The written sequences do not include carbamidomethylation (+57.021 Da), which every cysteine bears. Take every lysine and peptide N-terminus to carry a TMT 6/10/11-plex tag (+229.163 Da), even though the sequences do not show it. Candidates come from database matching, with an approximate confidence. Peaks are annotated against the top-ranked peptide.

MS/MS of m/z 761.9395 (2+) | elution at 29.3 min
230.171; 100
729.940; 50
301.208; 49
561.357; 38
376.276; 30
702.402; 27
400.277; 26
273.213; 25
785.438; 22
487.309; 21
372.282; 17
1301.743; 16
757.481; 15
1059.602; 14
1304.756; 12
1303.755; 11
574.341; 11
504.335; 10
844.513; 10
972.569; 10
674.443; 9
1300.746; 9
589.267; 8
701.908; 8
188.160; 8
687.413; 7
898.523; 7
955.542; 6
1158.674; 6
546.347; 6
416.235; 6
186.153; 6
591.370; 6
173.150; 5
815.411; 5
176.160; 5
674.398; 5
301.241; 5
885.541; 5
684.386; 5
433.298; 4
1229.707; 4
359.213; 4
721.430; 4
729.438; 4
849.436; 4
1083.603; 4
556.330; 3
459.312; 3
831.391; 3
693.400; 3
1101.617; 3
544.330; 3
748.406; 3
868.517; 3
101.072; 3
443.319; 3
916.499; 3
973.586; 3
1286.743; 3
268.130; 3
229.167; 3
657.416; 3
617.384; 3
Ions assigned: [(101.072, "immonium Q"), (230.171, "whole tag"), (273.213, "a1"), (301.208, "b1"), (372.282, "a2"), (376.276, "y1"), (400.277, "b2"), (459.312, "a3"), (487.309, "b3"), (504.335, "y2"), (544.330, "y3-NH3"), (546.347, "a4"), (556.330, "b4-H2O"), (561.357, "y3"), (574.341, "b4"), (657.416, "y4-NH3"), (674.443, "y4"), (684.386, "b5-H2O"), (702.402, "b5"), (729.940, "parent-CH4SO²⁺"), (757.481, "y5-CH4SO"), (785.438, "b6-CH4SO"), (849.436, "b6"), (885.541, "y6-CH4SO"), (898.523, "b7-CH4SO"), (955.542, "b8-CH4SO"), (972.569, "y7-CH4SO"), (1059.602, "y8-CH4SO"), (1083.603, "b9-CH4SO"), (1158.674, "y9-CH4SO")]
Best candidate: AVSSQM(ox)IGQK
Confidence: very strong
Formula: C59[13C]8H117N15[15N]2O20S
Theoretical neutral mass: 1521.8591 Da
Explained intensity: 74%
Bonds covered: 9 of 9
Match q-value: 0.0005
Stretches of unproven order: none

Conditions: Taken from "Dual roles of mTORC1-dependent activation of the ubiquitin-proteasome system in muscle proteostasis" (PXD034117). This sample is of Mus musculus origin. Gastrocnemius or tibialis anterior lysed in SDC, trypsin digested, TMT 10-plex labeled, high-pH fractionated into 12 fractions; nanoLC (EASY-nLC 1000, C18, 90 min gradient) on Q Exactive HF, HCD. Recorded for this sample: material: skeletal muscle. Protease for the digest: trypsin. Mass spectrometer: Q Exactive HF.